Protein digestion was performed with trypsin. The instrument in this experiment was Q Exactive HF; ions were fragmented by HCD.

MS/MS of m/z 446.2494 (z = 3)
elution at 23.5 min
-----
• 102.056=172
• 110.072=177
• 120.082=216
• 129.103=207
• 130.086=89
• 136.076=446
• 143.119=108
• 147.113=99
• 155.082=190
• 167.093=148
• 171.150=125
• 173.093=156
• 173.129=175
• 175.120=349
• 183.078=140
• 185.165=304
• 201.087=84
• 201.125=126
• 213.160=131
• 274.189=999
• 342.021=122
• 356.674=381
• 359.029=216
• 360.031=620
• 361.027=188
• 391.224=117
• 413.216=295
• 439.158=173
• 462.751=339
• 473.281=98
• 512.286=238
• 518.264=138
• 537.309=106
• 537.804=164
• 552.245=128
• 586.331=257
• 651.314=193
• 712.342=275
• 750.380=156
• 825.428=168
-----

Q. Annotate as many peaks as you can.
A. y2 (274.189); y5^2+ (356.674); y1 (175.120); y7^2+ (462.751); LV-CO internal (185.165); y6^2+ (413.216); y5 (712.342); y8^2+ (512.286); imm H (110.072); H(cam)ED internal (439.158); a1 (102.056); y6 (825.428); a2 (173.093); b2-H2O (183.078); y4 (518.264); LV internal (213.160); LH(cam)ED internal (552.245); b2 (201.087)

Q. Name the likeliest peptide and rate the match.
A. EALVVLH(cam)EDVR, probability 90%

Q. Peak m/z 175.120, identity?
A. Ion: y1. m/z: 175.120. Corresponds to the last residue (R), charge 1+.

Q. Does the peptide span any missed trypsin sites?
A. There are none.

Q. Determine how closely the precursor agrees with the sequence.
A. Error +8.7 ppm vs. calculated m/z 446.2455.

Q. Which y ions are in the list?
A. y1, y2, y4, y5, y6, y7 and y8.